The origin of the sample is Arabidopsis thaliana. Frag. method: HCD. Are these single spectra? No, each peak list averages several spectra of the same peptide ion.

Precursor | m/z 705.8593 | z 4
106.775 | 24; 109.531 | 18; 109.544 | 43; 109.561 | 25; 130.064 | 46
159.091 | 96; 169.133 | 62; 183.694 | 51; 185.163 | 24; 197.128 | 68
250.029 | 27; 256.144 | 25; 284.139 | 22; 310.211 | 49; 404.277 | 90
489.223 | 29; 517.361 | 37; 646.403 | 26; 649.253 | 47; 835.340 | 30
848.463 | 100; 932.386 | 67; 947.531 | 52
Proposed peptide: [iTRAQ8plex]-VLESDVPVLVEFWAPWC[Carbamidomethyl]GPC[Carbamidomethyl]R
ID confidence: 90%
Share of listed intensity explained: 76%
Bonds covered: 9 of 20
Species: Arabidopsis thaliana
Fragment ions:
| m/z | ion |
|---|---|
| 159.091 | immonium W |
| 169.133 | VP-CO internal |
| 197.128 | VP internal |
| 256.144 | PW-CO internal |
| 284.139 | PW internal |
| 310.211 | PVL internal |
| 404.277 | b1 |
| 489.223 | y4 |
| 517.361 | b2 |
| 646.403 | b3 |
| 649.253 | y5 |
| 835.340 | y6 |
| 848.463 | b5 |
| 932.386 | y7 |
| 947.531 | b6 |